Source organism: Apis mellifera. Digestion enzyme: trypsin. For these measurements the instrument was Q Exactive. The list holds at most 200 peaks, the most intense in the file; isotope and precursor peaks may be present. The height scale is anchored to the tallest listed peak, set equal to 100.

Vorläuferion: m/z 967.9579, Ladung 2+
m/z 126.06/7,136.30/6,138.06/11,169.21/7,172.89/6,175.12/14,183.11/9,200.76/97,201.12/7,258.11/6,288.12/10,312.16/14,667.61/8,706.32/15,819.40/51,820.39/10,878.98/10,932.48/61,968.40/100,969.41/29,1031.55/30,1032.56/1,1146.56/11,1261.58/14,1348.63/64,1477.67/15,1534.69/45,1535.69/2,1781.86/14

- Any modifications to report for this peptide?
  Yes, this peptide carries carbamidomethylation on C13.

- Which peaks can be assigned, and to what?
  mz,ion
175.12,y1+ +R
706.32,y5+
819.40,y6+ +L
932.48,y7+ +I
1031.55,y8+ +V
1146.56,y9+ +D
1261.58,y10+ +D
1348.63,y11+ +S
1477.67,y12+ +E
1534.69,y13+ +G
201.12,b2+ +LS
183.11,b2-H2O+
312.16,b3-H2O+
1032.56,y8+ iso1
1535.69,y13+ iso1

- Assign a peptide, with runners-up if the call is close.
  LSEAGESDDVILC(cam)ELER
Est. probability: 0.99